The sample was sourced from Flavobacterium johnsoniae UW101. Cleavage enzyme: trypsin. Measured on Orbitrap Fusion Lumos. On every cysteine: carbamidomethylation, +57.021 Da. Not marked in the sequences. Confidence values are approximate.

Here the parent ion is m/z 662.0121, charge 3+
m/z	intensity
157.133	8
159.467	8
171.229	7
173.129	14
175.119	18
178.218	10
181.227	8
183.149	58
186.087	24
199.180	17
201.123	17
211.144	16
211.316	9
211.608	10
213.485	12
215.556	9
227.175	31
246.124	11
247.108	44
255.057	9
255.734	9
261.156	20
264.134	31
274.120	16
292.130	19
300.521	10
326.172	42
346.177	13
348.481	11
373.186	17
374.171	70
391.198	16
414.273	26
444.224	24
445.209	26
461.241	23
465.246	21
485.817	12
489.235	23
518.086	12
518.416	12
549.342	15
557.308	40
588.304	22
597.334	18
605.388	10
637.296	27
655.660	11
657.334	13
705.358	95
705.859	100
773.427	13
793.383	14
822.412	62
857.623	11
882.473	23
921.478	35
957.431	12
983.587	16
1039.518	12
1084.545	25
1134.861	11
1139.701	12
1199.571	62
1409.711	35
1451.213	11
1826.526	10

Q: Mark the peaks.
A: y2 +NK at 261.156; y4 +GF at 465.246; y6 +GD at 637.296; y8 +GK at 822.412; y9 +V at 921.478; y9++ at 461.241; y10 +Y at 1084.545; y11 +D at 1199.571; y13 +PI at 1409.711; y13++ at 705.358; b2 +QY at 292.130; b3 +V at 391.198; b2-H2O at 274.120; b3-H2O at 373.186; b3-NH3 at 374.171; b4-H2O at 444.224; b4-NH3 at 445.209; b5-H2O at 557.308; b8-H2O at 882.473; a2 at 264.134; int. IP-CO at 183.149; int. IP at 211.144; int. PID at 326.172; int. PIDY at 489.235; int. PIDYV at 588.304; y13++ iso1 at 705.859

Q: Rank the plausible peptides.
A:
- QYVAIPIDYVGKGDGFNK - very high, 99%

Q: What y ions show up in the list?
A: y2, y4, y6, y8, y9, y10, y11 and y13.

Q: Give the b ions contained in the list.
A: b2 and b3.

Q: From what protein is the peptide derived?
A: Uncharacterized protein (Fjoh_0601, A5FMD1), residues 1013 to 1030.